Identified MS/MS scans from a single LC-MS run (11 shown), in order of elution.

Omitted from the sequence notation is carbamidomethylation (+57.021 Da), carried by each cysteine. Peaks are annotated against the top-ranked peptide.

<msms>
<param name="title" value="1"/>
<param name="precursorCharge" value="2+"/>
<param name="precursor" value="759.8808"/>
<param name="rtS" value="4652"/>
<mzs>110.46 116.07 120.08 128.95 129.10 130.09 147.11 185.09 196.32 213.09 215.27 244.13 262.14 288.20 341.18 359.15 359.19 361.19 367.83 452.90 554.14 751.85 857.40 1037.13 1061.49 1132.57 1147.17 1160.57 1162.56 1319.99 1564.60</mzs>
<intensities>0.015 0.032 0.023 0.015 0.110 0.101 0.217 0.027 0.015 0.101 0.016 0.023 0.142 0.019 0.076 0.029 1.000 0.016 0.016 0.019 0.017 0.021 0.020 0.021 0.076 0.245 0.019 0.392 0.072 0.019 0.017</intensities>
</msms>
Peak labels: 147.11 y_1; 262.14 y_2; 359.19 y_3; 857.40 b_7; 1061.49 b_9; 1160.57 b_10; 129.10 y_1-H2O; 130.09 y_1-NH3; 244.13 y_2-H2O; 341.18 y_3-H2O; 1132.57 a_10; 185.09 internal PD-CO; 213.09 internal PD; 120.08 imm. F
Peptide: LTREENNFGVPDK
Certainty: 0.90
Molecular formula: C65H103N19O23 | Monoisotopic mass: 1517.7474 Da | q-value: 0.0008 | Order not shown by the fragments: L1-N7, F8-G9

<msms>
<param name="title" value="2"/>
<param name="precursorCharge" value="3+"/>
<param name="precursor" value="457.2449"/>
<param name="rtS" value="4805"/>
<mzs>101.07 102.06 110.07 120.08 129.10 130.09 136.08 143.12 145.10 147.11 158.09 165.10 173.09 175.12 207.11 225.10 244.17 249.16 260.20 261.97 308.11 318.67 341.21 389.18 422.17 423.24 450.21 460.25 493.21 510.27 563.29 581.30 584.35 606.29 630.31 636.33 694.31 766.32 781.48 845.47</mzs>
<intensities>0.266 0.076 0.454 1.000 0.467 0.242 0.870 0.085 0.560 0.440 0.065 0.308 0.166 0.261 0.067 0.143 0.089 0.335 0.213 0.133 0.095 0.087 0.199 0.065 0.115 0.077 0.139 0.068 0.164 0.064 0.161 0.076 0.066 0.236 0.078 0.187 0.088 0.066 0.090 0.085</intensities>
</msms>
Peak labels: 147.11 y_1; 260.20 y_2; 845.47 y_7; 423.24 y_7 2+; 173.09 b_2; 129.10 y_1-H2O; 130.09 y_1-NH3; 781.48 y_7-CH4SO; 145.10 a_2; 450.21 internal QSHP; 101.07 imm. Q; 102.06 imm. E; 110.07 imm. H
Peptide: TAQSHPM[Oxidation]LVELK
Certainty: 0.90
Molecular formula: C59H100N16O19S | Monoisotopic mass: 1368.7071 Da | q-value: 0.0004 | Order not shown by the fragments: T1-A2, Q3-H5, P6-E10

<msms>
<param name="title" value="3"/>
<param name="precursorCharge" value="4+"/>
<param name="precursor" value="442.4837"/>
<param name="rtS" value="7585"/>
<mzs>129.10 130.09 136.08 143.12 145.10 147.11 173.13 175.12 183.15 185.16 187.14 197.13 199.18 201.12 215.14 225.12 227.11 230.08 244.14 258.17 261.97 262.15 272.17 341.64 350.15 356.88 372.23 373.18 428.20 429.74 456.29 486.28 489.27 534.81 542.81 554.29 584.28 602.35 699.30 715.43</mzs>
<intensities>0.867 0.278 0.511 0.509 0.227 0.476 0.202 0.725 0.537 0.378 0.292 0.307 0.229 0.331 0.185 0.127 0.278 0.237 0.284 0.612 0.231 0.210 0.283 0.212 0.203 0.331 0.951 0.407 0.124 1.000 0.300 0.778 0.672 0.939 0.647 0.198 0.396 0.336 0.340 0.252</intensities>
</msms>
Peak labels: 175.12 y_1; 258.17 y_4 2+; 372.23 y_6 2+; 429.74 y_7 2+; 486.28 y_8 2+; 534.81 y_9 2+; 356.88 y_9 3+; 244.14 b_2; 373.18 b_3; 584.28 b_5; 699.30 b_6; 350.15 b_6 2+; 227.11 b_2-NH3; 341.64 b_6-NH3 2+; 230.08 internal ND
Peptide: SREPNDPIDIDLARR
Certainty: 0.99
Molecular formula: C73H123N25O26 | Monoisotopic mass: 1765.9071 Da | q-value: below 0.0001 | Order not shown by the fragments: S1-R2, P4-N5, I10-D11, L12-R14

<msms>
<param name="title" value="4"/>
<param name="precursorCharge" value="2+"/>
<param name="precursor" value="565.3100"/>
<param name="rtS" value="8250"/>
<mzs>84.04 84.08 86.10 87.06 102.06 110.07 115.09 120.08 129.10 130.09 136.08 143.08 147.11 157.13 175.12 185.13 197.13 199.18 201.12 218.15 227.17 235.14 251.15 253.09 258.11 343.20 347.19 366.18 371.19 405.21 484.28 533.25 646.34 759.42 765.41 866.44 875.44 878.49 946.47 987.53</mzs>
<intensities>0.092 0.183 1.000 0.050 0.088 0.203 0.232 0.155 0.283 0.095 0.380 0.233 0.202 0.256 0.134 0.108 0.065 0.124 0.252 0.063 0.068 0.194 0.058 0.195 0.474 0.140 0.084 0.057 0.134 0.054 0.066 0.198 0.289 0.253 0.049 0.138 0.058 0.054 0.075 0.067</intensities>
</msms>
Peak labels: 147.11 y_1; 347.19 y_3; 533.25 y_5; 646.34 y_6; 759.42 y_7; 987.53 y_9; 143.08 b_2; 258.11 b_3; 371.19 b_4; 484.28 b_5; 129.10 y_1-H2O; 130.09 y_1-NH3; 765.41 b_8-H2O; 115.09 a_2; 343.20 a_4; 199.18 internal IL-CO; 227.17 internal IL; 84.04 imm. E-H2O; 84.08 imm. K-NH3; 86.10 imm. L/I; 102.06 imm. E
Peptide: AADILIGEAEK
Certainty: 0.99
Molecular formula: C49H84N12O18 | Monoisotopic mass: 1128.6027 Da | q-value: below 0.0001 | Order not shown by the fragments: G7-E8, A9-E10

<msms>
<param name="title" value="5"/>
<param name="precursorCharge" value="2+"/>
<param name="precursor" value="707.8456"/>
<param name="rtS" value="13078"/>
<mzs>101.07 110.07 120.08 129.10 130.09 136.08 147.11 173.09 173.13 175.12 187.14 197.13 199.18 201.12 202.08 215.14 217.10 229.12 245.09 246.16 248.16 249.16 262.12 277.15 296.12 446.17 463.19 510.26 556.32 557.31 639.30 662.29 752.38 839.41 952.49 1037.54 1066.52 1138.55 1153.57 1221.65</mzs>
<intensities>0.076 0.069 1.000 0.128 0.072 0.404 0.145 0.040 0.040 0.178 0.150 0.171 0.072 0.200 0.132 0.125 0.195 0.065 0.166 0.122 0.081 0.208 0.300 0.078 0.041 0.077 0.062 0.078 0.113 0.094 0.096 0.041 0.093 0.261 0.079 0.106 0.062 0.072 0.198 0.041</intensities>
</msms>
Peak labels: 147.11 y_1; 248.16 y_2; 510.26 y_4; 639.30 y_5; 752.38 y_6; 839.41 y_7; 952.49 y_8; 1153.57 y_10; 262.12 b_2; 463.19 b_4; 129.10 y_1-H2O; 130.09 y_1-NH3; 245.09 b_2-NH3; 446.17 b_4-NH3; 173.13 internal IS-CO; 201.12 internal IS; 202.08 internal NS; 120.08 imm. F
Peptide: FNSNISIEDFTK
Certainty: 0.99
Molecular formula: C63H95N15O22 | Monoisotopic mass: 1413.6776 Da | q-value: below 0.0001 | Order not shown by the fragments: F1-N2, S3-N4, D9-F10

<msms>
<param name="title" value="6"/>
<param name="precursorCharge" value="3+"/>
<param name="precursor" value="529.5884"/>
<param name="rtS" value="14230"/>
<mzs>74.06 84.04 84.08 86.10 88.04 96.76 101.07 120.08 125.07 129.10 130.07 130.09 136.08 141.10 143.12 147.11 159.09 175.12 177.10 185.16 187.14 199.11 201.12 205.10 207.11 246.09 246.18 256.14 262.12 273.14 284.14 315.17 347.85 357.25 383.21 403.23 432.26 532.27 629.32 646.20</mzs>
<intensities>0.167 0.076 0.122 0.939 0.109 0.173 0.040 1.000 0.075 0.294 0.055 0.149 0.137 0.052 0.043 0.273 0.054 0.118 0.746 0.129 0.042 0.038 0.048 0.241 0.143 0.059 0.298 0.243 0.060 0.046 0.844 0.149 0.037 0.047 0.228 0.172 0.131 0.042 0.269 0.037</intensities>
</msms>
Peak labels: 147.11 y_1; 74.06 y_1 2+; 403.23 y_4; 532.27 y_5; 629.32 y_6; 315.17 y_6 2+; 205.10 b_2; 262.12 b_3; 129.10 y_1-H2O; 130.09 y_1-NH3; 177.10 a_2; 199.11 internal TP; 84.04 imm. E-H2O; 84.08 imm. K-NH3; 88.04 imm. D; 101.07 imm. Q; 120.08 imm. F
Peptide: GFGFVSFDTPEGAQK
Certainty: 0.90
Molecular formula: C73H103N17O23 | Monoisotopic mass: 1585.7413 Da | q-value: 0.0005 | Order not shown by the fragments: G1-F2, F4-T9, G12-Q14

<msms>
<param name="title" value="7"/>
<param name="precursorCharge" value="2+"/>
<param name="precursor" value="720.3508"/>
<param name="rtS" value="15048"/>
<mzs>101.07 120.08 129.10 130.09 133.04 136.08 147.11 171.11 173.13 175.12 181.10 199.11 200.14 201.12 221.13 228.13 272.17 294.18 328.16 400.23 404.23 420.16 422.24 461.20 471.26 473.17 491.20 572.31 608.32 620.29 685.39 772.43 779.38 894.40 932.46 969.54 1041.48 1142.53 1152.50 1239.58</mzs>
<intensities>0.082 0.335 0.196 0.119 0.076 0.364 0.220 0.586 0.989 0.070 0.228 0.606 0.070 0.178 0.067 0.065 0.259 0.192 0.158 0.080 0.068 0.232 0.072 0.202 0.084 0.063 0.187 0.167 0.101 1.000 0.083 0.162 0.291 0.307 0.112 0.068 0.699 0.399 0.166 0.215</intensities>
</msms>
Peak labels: 147.11 y_1; 294.18 y_2; 422.24 y_3; 608.32 y_4; 779.38 y_6; 894.40 y_7; 1041.48 y_8; 1142.53 y_9; 1239.58 y_10; 620.29 y_10 2+; 201.12 b_2; 129.10 y_1-H2O; 130.09 y_1-NH3; 404.23 y_3-H2O; 173.13 a_2; 171.11 internal PT-CO; 181.10 internal PT-H2O; 199.11 internal PT; 461.20 internal PTFD; 101.07 imm. Q; 120.08 imm. F
Peptide: SLPTFDGNWQFK
Certainty: 0.99
Molecular formula: C68H94N16O19 | Monoisotopic mass: 1438.6881 Da | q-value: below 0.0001 | Order not shown by the fragments: S1-L2, G7-N8

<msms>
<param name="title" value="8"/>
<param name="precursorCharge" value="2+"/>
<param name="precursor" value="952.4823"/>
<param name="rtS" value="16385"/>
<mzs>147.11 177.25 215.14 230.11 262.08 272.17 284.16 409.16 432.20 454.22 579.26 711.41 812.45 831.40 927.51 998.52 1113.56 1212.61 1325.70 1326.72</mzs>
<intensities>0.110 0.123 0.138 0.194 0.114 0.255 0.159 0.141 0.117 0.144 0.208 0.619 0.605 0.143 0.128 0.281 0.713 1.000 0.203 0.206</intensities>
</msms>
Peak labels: 272.17 y_2; 711.41 y_7; 812.45 y_8; 998.52 y_10; 1113.56 y_11; 1212.61 y_12; 1325.70 y_13; 579.26 b_5; 215.14 internal IT; 284.16 internal SVP
Peptide: GITCFIVDADTPGVSVPR
Certainty: 0.90
Molecular formula: C83H134N22O27S | Monoisotopic mass: 1902.9509 Da | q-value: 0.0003 | Order not shown by the fragments: G1-F5, A9-D10, P12-V16, P17-R18

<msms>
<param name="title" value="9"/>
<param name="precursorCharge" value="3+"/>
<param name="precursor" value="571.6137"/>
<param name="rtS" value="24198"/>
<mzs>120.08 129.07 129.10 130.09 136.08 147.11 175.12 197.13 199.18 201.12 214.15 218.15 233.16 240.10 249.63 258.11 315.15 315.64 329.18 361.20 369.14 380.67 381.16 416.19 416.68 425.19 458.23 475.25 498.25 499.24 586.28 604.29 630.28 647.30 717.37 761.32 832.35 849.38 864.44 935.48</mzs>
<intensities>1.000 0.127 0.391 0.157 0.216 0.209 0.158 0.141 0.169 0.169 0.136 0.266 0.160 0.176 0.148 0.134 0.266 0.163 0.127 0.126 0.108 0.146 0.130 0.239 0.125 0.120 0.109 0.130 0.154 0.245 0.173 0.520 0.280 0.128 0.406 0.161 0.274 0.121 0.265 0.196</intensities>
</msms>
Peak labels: 147.11 y_1; 218.15 y_2; 475.25 y_4; 604.29 y_5; 717.37 y_6; 864.44 y_7; 935.48 y_8; 647.30 b_5; 849.38 b_7; 425.19 b_7 2+; 129.10 y_1-H2O; 130.09 y_1-NH3; 201.12 y_2-NH3; 329.18 y_3-H2O; 458.23 y_4-NH3; 586.28 y_5-H2O; 361.20 b_3-H2O; 498.25 b_4-H2O; 499.24 b_4-NH3; 249.63 b_4-H2O 2+; 630.28 b_5-NH3; 315.15 b_5-H2O 2+; 315.64 b_5-NH3 2+; 761.32 b_6-NH3; 380.67 b_6-H2O 2+; 381.16 b_6-NH3 2+; 832.35 b_7-NH3; 416.19 b_7-H2O 2+; 416.68 b_7-NH3 2+; 214.15 a_2; 240.10 internal EQ-H2O; 258.11 internal EQ; 120.08 imm. F
Peptide: QIHHMMAFIEQEAK
Certainty: 0.99
Molecular formula: C75H117N21O21S2 | Monoisotopic mass: 1711.8174 Da | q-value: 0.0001 | Order not shown by the fragments: Q1-M5, Q11-E12

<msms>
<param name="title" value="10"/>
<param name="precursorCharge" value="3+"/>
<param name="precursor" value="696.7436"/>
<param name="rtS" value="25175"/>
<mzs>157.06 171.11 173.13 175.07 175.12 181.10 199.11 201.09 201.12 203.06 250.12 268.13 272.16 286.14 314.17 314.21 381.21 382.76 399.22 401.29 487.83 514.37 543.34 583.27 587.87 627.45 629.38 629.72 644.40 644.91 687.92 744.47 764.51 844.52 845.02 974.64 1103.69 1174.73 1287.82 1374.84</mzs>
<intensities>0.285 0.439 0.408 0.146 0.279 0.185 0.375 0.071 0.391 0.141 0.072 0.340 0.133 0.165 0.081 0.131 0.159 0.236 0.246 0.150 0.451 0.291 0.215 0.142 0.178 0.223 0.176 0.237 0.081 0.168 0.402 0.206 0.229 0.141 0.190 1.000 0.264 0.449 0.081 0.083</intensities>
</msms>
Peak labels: 175.12 y_1; 401.29 y_3; 514.37 y_4; 627.45 y_5; 764.51 y_6; 382.76 y_6 2+; 974.64 y_8; 487.83 y_8 2+; 1103.69 y_9; 1174.73 y_10; 587.87 y_10 2+; 1287.82 y_11; 644.40 y_11 2+; 1374.84 y_12; 687.92 y_12 2+; 744.47 y_13 2+; 844.52 y_15 2+; 629.38 y_17 3+; 203.06 b_2; 543.34 y_9-H2O 2+; 583.27 b_6-H2O; 175.07 a_2; 171.11 internal PT-CO; 173.13 internal SL-CO; 181.10 internal PT-H2O; 199.11 internal PT; 201.09 internal AE; 201.12 internal SL; 268.13 internal PTS-H2O; 272.16 internal SIA; 286.14 internal PTS; 314.17 internal IAE; 314.21 internal SLL; 399.22 internal PTSL; 629.72 y_17 3+ iso1; 845.02 y_15 2+ iso1
Peptide: SDPTSLLSIAEPIHLLLIR
Certainty: 0.99
Molecular formula: C95H162N24O28 | Monoisotopic mass: 2087.1990 Da | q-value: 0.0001 | Order not shown by the fragments: S1-D2, P3-T4, S5-L6, P12-I13

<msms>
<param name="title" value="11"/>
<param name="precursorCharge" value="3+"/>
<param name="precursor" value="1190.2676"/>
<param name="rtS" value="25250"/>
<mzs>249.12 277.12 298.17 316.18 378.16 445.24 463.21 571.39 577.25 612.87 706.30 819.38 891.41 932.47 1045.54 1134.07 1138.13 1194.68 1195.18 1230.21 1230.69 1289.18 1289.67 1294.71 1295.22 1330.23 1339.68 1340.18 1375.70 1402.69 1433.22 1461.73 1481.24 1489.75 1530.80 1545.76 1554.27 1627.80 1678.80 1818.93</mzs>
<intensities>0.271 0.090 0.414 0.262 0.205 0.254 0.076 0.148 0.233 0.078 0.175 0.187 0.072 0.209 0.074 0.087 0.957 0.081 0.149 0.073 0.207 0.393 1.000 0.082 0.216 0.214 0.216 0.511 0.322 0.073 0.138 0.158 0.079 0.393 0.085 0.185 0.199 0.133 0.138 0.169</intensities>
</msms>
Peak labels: 463.21 y_4; 577.25 y_5; 706.30 y_6; 819.38 y_7; 932.47 y_8; 1045.54 y_9; 1402.69 y_12; 1530.80 y_13; 1289.18 y_23 2+; 1339.68 y_24 2+; 316.18 b_3; 891.41 b_9; 1375.70 b_26 2+; 298.17 b_3-H2O; 445.24 b_4-H2O; 378.16 internal TFE; 1340.18 y_24 2+ iso1
Peptide: TITFEGGNATPVDSFTISSIKDLEILLENSNDK
Certainty: 0.90
Molecular formula: C156H250N38O57 | Monoisotopic mass: 3567.7832 Da | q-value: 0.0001 | Order not shown by the fragments: T1-T3, F4-A9, P11-I20, D22-E24, S30-K33

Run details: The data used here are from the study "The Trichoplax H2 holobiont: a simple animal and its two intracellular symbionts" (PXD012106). Sampled organism(s): Trichoplax sp. H2. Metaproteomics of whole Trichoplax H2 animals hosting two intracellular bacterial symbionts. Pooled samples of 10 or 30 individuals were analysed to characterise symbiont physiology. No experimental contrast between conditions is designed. Conditions of this sample: material: whole animals. The protease here was trypsin. Instrument: Q Exactive; fragmentation: HCD.